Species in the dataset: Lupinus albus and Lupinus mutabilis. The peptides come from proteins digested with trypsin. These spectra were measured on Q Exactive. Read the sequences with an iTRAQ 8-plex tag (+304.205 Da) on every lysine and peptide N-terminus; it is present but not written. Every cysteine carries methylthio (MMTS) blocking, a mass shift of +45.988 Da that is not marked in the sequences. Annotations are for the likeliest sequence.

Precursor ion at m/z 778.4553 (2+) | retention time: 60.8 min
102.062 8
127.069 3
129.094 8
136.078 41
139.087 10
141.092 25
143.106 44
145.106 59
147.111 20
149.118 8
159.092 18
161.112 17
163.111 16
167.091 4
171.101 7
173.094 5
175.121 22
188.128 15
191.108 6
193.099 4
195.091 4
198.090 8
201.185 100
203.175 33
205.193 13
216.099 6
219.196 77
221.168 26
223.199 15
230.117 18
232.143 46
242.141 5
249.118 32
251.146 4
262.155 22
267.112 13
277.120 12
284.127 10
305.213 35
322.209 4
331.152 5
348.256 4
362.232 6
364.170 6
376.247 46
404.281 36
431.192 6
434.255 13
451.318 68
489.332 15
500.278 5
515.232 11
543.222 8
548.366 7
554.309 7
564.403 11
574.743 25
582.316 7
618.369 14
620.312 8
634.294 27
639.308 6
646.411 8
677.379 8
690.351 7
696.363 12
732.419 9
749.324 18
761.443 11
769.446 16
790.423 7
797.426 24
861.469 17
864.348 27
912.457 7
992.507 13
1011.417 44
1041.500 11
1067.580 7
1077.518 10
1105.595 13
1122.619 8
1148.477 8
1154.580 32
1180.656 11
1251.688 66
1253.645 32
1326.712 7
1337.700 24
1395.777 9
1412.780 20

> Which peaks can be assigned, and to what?
451.318 [y1 +K]; 564.403 [y2 +L]; 1067.580 [y6]; 1180.656 [y7 +L]; 376.247 [b1 +A]; 489.332 [b2 +L]; 618.369 [b3 +E]; 732.419 [b4 +N]; 861.469 [b5 +E]; 992.507 [b6 +M]; 1105.595 [b7 +L]; 582.316 [y7-NH3 2+]; 348.256 [a1]; 769.446 [prec-H2O 2+]; 305.213 [whole tag]

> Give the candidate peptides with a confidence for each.
ALENEMLK
Assignment confidence: very strong, 99%
Close rivals: nothing close
Further peaks fit a co-eluting peptide: VLEDTHVIDGR (2+, m/z 779.43): 232.143 [y2]; 646.411 [b3]; 797.426 [y7]; 912.457 [y8]; 1041.500 [y9]; 1154.580 [y10]